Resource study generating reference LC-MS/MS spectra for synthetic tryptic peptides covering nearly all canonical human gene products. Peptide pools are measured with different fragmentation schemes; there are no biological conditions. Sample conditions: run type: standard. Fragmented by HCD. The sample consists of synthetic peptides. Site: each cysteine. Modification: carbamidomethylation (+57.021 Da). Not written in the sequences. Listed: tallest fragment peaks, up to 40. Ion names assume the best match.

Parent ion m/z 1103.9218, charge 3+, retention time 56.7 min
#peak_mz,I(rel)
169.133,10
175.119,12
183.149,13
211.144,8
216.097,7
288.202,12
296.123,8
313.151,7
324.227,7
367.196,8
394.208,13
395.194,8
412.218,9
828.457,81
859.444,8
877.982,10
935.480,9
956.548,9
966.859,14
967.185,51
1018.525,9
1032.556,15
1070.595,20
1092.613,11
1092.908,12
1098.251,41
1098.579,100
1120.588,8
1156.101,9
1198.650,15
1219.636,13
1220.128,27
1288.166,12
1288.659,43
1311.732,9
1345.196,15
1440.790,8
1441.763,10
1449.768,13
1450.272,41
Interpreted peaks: 175.119 y1, 288.202 y2, 828.457 y7, 956.548 y8, 1070.595 y9, 1198.650 y10, 1311.732 y11, 1440.790 y12, 1219.636 y23++, 1288.166 y24++, 1449.768 y27++, 216.097 b2, 313.151 b3, 412.218 b4, 1441.763 b15, 935.480 b19++, 1120.588 b22++, 296.123 b3-NH3, 394.208 b4-H2O, 395.194 b4-NH3, 1098.251 precursor-NH3+++, 183.149 int. PI-CO, 211.144 int. PI, 324.227 int. PIL, 1098.579 precursor-NH3+++ 13C, 1220.128 y23++ 13C, 1450.272 y27++ 13C
Rank 1: QSPVPILHGAAALADDLAEELQNKPLNSEIR
Match confidence: fairly high, 90%
Competing matches: n/a
PTMs: none
Elemental formula: C144H237N41O48
Calculated mass: 3308.7365 Da
Error: +2.1 ppm